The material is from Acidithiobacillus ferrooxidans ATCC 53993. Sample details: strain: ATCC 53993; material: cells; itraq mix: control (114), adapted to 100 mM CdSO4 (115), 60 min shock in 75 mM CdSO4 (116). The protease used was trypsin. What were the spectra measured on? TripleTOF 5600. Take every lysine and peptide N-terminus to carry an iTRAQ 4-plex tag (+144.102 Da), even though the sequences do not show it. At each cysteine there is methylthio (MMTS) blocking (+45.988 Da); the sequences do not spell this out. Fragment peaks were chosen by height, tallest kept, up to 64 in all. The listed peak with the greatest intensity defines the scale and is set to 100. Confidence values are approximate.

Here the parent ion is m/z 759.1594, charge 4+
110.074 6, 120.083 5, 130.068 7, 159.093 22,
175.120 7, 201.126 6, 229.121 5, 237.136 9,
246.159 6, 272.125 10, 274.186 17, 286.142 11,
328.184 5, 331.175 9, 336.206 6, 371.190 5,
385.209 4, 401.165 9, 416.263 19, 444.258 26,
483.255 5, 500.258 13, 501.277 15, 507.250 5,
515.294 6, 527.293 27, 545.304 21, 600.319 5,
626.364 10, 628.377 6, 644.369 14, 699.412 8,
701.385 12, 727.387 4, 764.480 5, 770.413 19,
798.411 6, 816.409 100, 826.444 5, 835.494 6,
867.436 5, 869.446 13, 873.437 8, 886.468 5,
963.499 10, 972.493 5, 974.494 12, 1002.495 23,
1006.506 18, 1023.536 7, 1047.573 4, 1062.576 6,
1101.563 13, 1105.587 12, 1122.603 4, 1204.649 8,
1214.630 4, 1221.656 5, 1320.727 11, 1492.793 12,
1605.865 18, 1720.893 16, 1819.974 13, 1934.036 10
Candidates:
#1 EGLTVGDWVLVDLGDVVVHVMRPEVR - 99%
Theoretical neutral mass: 3032.6239 Da
Explained intensity: 74%
Bond coverage: 18 of 25
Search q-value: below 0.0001
Organism: Acidithiobacillus ferrooxidans
Precursor neutral mass: 3032.608 Da
Residues whose order the peaks leave open: E1-G2, G14-D15, H19-E24
Annotation: imm(H) at 110.074; imm(W) at 159.093; y1 at 175.120; a1 at 246.159; y2 at 274.186; internal LVD at 328.184; b2 at 331.175; internal GDVV at 371.190; y6-H2O²⁺ at 385.209; internal DLGD at 401.165; a3 at 416.263; b3 at 444.258; y4-NH3 at 483.255; b4-H2O at 527.293; b4 at 545.304; b5-H2O at 626.364; b5 at 644.369; b6 at 701.385; y6-NH3 at 770.413; b7-H2O at 798.411; b7 at 816.409; y7-NH3 at 869.446; a8 at 974.494; b8 at 1002.495; y8-NH3 at 1006.506; y8 at 1023.536; b9 at 1101.563; y9-NH3 at 1105.587; y9 at 1122.603; y10-NH3 at 1204.649; b10 at 1214.630; y10 at 1221.656; y11 at 1320.727; y13 at 1492.793; y14 at 1605.865; y15 at 1720.893; y16 at 1819.974